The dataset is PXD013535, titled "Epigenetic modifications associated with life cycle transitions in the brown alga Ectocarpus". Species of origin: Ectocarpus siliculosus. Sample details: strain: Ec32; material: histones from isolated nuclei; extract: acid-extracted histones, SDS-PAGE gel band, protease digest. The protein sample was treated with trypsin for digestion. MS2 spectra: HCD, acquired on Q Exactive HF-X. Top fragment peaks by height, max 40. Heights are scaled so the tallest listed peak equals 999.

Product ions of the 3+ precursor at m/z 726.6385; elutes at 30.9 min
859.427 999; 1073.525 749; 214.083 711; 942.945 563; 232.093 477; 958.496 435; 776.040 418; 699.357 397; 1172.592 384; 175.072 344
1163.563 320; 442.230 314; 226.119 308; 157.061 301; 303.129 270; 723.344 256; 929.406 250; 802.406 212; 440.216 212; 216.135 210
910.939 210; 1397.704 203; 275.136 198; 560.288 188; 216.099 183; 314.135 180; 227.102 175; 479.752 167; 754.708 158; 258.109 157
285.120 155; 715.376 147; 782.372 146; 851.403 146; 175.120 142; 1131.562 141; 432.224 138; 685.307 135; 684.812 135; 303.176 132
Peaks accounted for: {"175.120": "y1 +R", "303.176": "y2 +Q", "432.224": "y3 +E", "560.288": "y4 +Q", "723.344": "y5 +Y", "851.403": "y6 +Q", "685.307": "y10++"}
Ranked matches:
1) GSFNQM[+15.9949]QQQDM[+15.9949]QYQEQR - fairly confident, 90%
Bonds covered: 7 of 16 | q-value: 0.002 | Source protein: Uncharacterized protein (Esi_0245_0008, D7FT52) | Residues: 74-90 | Species: Ectocarpus siliculosus | Residues whose order the peaks leave open: G1-Q7, Q8-M11